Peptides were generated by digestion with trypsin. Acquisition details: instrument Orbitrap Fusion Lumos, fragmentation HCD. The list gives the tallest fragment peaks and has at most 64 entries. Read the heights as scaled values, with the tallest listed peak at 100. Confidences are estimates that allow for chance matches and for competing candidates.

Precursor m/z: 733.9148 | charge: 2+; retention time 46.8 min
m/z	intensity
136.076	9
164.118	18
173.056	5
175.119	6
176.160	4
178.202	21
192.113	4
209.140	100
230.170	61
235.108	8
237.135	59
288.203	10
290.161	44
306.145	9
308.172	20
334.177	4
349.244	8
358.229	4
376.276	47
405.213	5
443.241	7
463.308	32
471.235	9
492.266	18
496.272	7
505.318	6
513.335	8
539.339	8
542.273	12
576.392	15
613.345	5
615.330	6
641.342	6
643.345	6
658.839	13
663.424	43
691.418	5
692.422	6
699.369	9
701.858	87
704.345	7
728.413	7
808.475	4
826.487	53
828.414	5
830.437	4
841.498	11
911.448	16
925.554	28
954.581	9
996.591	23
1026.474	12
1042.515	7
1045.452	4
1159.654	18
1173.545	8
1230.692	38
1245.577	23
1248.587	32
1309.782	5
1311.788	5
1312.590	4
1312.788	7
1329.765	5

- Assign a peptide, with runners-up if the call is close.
  HVAYAVYSLSK[TMT6plex]
P(correct): 0.99
Could also be: nothing close

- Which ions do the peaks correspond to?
  imm(Y) 136.076
a2 209.140
tag ion 230.170
internal AY 235.108
b2 237.135
b3-H2O 290.161
internal AYA 306.145
b3 308.172
internal VAY 334.177
y1 376.276
internal VAYA 405.213
a4 443.241
y2 463.308
b4 471.235
b5 542.273
y3 576.392
a6 613.345
b6 641.342
y4 663.424
y5-H2O 808.475
y5 826.487
y6 925.554
y7 996.591
y8 1159.654
y9 1230.692
y10 1329.765